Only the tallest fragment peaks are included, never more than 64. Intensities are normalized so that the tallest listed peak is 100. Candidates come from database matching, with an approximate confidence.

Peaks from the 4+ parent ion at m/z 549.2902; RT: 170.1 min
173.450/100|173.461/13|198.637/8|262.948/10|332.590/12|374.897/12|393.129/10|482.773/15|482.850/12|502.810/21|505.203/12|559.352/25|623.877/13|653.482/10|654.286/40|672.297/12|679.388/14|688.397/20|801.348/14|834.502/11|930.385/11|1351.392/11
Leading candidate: EAREEGFEELAVKFELVAK (90%)
Intensity explained: 45%
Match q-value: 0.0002
Residues the ladder does not order: E1-G6, E9-L10, A11-V12, K13-F14, E15-K19
Peak labels: 559.352 = y(5) | 834.502 = y(7) | 502.810 = y(9)++ | 623.877 = y(11)++ | 688.397 = y(12)++ | 672.297 = b(6) | 679.388 = y(12)-H2O++ | 654.286 = b(6)-H2O | 801.348 = b(7)-H2O | 930.385 = b(8)-H2O

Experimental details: Experimental condition: material: cell lysate; treatment: vehicle (DMSO); time: 4 h. Peptides were generated by digestion with trypsin. The instrument in this experiment was Orbitrap Fusion.